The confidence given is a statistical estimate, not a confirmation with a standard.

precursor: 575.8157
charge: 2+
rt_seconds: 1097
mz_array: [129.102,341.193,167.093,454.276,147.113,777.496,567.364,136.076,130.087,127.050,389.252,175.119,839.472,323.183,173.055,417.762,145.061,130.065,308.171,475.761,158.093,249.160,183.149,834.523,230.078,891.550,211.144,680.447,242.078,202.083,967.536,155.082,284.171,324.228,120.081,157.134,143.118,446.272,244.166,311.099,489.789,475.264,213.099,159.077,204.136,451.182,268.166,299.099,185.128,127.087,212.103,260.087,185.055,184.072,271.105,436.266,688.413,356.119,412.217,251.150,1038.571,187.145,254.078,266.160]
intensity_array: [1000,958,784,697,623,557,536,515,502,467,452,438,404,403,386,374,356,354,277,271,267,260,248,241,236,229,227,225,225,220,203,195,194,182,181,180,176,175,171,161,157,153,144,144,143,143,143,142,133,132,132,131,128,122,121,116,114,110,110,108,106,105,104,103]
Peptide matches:
- GDSGGPLIIH(cam)K (leaning, 75%)
- anything else (doubtful, 25%)
Identified fragments:
mz,ion
129.102,y1-H2O+
341.193,y2+
454.276,y3+
147.113,y1+
777.496,y6+
567.364,y4+
130.087,y1-NH3+
389.252,y6++
323.183,y2-H2O+
173.055,b2+
417.762,y7++
145.061,a2+
308.171,int. IH(cam)
183.149,int. PL-CO
834.523,y7+
211.144,int. PL
680.447,y5+
242.078,b3-H2O+
202.083,int. SGG
155.082,int. GP
324.228,int. PLI
446.272,y8++
489.789,y9++
268.166,int. GPL
299.099,b4-H2O+
127.087,int. GP-CO
212.103,int. GGP
260.087,b3+
184.072,int. SGG-H2O
436.266,y3-H2O+
356.119,b5-H2O+

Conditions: Proteins were digested with trypsin. The instrument was Q Exactive HF, and the fragmentation method was HCD.